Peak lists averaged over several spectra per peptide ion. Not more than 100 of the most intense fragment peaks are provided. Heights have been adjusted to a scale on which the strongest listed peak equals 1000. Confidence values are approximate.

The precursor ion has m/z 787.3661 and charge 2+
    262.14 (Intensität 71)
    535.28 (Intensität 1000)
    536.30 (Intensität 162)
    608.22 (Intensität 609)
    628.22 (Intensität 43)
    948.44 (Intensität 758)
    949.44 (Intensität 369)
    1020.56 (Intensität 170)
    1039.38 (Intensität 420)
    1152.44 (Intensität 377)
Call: Q[Gln->pyro-Glu]PVC[Carbamidomethyl]SAYLHLC[Carbamidomethyl]SR, probability 90%
Matched intensity: 95% | Backbone bonds with an ion: 4 of 12 | Protein match: High molecular weight rhoptry protein 2 (RhopH2, C0H571) | Protein positions: 230-242 | Organism: Plasmodium falciparum
Assignments:
262.14 → y2
535.28 → y4
536.30 → y4 iso1
608.22 → b6-18
948.44 → y7
949.44 → y7 iso1
1039.38 → b9
1152.44 → b10

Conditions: Material from Plasmodium falciparum was analysed. The method of fragmentation was CID. Fragment masses are of low resolution, good to about 0.5 m/z.